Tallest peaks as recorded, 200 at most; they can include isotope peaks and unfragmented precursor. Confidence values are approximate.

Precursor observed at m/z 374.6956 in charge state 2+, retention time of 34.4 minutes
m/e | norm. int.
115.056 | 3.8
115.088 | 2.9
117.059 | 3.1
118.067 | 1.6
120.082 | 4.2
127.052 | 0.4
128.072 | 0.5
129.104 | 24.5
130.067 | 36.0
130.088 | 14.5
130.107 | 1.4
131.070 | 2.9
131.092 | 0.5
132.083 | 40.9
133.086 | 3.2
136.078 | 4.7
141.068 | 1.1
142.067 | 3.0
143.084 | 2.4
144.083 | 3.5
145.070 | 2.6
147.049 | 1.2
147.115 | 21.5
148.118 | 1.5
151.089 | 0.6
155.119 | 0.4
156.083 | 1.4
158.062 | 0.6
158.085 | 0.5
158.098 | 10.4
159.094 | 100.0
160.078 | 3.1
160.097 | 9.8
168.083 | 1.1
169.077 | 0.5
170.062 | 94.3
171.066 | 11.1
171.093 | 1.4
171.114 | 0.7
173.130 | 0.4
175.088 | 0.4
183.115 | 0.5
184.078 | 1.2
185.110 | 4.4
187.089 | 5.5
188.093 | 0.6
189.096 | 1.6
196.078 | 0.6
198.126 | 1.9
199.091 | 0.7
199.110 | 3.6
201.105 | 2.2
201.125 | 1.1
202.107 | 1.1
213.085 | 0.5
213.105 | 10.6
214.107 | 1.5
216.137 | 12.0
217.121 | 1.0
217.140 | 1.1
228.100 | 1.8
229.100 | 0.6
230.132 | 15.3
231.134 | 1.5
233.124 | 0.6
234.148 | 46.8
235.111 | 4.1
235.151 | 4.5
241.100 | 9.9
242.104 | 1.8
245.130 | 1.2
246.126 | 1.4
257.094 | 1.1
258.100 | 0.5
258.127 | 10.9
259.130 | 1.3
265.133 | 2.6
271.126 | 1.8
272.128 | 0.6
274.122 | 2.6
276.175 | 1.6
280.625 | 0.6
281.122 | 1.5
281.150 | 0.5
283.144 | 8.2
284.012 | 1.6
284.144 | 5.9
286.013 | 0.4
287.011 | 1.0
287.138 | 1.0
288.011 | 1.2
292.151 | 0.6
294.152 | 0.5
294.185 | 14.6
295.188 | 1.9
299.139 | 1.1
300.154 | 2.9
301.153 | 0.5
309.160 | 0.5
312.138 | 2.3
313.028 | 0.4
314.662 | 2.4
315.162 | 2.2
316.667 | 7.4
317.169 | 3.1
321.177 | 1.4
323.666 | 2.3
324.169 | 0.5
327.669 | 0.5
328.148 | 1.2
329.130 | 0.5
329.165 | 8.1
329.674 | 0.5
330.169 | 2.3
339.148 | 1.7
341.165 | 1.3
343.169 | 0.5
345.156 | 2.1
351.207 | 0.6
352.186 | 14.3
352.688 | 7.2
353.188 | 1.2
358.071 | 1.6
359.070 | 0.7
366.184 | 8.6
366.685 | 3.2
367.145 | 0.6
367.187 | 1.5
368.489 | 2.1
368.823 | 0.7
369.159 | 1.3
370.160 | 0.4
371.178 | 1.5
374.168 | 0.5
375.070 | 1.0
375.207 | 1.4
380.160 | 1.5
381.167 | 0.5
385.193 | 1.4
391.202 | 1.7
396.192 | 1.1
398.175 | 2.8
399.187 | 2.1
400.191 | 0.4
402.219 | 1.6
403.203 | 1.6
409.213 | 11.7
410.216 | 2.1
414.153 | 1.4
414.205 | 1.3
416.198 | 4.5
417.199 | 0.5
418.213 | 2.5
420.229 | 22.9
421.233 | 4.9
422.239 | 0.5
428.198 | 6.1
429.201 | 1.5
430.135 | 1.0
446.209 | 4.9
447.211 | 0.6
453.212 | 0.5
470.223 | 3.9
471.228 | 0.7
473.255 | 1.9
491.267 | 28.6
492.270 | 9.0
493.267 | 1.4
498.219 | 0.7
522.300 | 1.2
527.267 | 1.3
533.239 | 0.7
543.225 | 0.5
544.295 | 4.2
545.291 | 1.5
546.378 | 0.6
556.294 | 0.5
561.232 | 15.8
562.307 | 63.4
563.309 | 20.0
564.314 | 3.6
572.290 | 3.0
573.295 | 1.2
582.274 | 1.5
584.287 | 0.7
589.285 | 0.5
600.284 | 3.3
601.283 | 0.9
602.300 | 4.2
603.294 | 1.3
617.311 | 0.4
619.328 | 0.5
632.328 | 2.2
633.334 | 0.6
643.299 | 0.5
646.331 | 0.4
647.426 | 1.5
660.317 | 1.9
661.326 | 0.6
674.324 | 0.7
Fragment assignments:
internal-AA-CO 115.088
y1-H2O 129.104
y1-NH3 130.088
y1-H2O isotope 130.107
y1-NH3 isotope 131.092
internal-AA 143.084
y1 147.115
y1 isotope 148.118
imm(W) 159.094
imm(W) isotope 160.097
y2-H2O 216.137
y2-NH3 217.121
y2-H2O isotope 217.140
a2 230.132
a2 isotope 231.134
y2 234.148
y2 isotope 235.151
internal-WS-CO 246.126
b2 258.127
b2 isotope 259.130
internal-WS 274.122
b3 329.165
b3 isotope 330.169
precursor-NH3++ 366.184
precursor-NH3++ isotope 366.685
precursor-NH3++ 2nd isotope 367.187
y3-H2O 402.219
y3-NH3 403.203
internal-AAWS 416.198
internal-AAWS isotope 417.199
y3 420.229
y3 isotope 421.233
y3 2nd isotope 422.239
y4-H2O 473.255
y4 491.267
y4 isotope 492.270
y5-H2O 544.295
y5 562.307
y5 isotope 563.309
y5 2nd isotope 564.314
Potential peptides:
#1 WAAWSK, probability 0.99
Calculated mass: 747.3704 Da; Precursor error: +8.3 ppm; Matched intensity: 48%; Bonds covered: 5 of 5; Organism: Homo sapiens; Neutral mass: 747.377 Da; Residues the ladder does not order: none

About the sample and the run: The sample originates from Homo sapiens. Tandem mass spectra were obtained by HCD.